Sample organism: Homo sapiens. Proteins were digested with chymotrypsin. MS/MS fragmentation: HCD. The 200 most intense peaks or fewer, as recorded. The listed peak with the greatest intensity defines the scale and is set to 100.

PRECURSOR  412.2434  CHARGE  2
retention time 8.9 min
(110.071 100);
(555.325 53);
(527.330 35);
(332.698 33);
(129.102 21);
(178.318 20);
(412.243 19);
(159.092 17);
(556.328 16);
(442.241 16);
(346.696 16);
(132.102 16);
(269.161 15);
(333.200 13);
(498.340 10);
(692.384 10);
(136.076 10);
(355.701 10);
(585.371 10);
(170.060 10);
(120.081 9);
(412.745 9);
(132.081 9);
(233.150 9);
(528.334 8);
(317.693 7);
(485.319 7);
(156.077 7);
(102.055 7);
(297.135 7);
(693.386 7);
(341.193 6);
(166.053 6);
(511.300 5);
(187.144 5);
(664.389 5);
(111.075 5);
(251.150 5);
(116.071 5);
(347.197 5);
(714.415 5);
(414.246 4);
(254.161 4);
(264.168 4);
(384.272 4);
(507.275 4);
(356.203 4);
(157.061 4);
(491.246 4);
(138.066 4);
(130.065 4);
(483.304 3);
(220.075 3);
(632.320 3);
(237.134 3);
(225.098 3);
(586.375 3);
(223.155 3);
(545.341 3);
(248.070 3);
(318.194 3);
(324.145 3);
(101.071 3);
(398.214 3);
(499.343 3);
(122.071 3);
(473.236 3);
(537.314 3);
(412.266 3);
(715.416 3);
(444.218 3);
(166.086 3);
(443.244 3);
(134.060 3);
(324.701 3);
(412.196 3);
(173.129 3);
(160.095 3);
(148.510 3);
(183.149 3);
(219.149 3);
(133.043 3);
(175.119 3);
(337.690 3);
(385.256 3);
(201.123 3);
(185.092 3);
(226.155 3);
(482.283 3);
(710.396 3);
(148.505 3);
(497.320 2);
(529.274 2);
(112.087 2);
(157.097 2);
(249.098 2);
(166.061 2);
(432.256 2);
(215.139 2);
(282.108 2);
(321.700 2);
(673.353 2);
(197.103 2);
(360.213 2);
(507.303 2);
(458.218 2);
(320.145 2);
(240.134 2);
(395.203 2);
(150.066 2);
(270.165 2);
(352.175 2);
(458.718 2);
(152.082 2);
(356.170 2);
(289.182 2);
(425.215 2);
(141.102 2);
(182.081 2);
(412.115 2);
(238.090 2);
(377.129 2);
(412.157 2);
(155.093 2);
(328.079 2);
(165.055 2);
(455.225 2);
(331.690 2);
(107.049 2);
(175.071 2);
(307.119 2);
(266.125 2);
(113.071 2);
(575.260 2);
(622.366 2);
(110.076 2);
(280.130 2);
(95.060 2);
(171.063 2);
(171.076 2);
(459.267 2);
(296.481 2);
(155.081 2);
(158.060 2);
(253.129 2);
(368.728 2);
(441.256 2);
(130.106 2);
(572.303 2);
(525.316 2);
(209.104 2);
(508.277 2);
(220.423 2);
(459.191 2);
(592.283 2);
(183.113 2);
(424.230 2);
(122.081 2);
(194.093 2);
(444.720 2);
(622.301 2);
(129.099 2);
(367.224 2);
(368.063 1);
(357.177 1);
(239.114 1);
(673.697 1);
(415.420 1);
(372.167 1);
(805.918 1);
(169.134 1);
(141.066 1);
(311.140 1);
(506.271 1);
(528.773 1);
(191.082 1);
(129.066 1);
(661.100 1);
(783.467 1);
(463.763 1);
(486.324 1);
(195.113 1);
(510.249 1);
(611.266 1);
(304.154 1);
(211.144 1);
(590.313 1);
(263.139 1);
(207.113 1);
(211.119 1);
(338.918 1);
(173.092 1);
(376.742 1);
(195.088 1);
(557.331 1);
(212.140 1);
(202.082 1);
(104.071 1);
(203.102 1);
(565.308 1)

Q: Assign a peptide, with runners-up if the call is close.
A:
#1 SPRTIHL (confident)

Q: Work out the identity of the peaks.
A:
- 110.07: imm H
- 111.08: imm H+i
- 112.09: imm R-NH3
- 132.10: y1
- 157.10: a2
- 185.09: b2
- 251.15: y2-H2O
- 269.16: y2
- 270.17: y2+i
- 337.69: b6-H2O²⁺
- 341.19: b3
- 346.70: b6²⁺
- 347.20: b6²⁺+i
- 360.21: y6-NH3²⁺
- 368.73: y6²⁺
- 412.24: precursor²⁺
- 412.75: precursor²⁺+i
- 414.25: a4
- 424.23: b4-H2O
- 425.22: b4-NH3
- 442.24: b4
- 443.24: b4+i
- 527.33: a5
- 528.33: a5+i
- 537.31: b5-H2O
- 555.33: b5
- 556.33: b5+i
- 557.33: b5+2i
- 622.37: y5-NH3
- 664.39: a6
- 692.38: b6
- 693.39: b6+i

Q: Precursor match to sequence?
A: That is an error of +1.3 ppm, since the calculated m/z is 412.2429.

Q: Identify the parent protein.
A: Angiotensinogen (AGT, P01019), residues 364 to 370.